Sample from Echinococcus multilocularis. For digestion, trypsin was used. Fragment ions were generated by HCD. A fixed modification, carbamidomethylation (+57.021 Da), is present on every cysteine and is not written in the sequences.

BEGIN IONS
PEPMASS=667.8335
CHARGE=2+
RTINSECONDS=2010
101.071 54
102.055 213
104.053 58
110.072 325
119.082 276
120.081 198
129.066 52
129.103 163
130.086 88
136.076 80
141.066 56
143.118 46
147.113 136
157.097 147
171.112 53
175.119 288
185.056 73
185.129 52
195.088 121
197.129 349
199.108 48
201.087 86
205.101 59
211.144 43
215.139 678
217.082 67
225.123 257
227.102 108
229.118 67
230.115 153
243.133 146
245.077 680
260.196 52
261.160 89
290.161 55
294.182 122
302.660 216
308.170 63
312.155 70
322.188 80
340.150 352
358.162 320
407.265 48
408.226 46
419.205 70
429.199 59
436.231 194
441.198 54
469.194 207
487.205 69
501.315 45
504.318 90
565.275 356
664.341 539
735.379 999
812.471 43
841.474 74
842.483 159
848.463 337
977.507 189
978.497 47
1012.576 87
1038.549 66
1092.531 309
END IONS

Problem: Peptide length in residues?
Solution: 11 residues long.

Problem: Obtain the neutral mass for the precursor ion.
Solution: M = (m/z − 1.00728) × 2 = 1333.652 Da.

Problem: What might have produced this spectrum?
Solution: ELDELAVENFR
Chance of being right: 0.99

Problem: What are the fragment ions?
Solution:
735.379 → y6
245.077 → int(DE)
215.139 → a2
664.341 → y5
565.275 → y4
340.150 → b3-H2O
848.463 → y7
358.162 → b3
1092.531 → y9
175.119 → y1
225.123 → b2-H2O
102.055 → a1
469.194 → b4-H2O
120.081 → immonium F
436.231 → y3
977.507 → y8
243.133 → b2
322.188 → y2
419.205 → y3-NH3
487.205 → b4
229.118 → int(LD)
217.082 → int(DE-CO)
429.199 → int(DELA)
171.112 → int(AV)
185.129 → int(LA)
143.118 → int(AV-CO)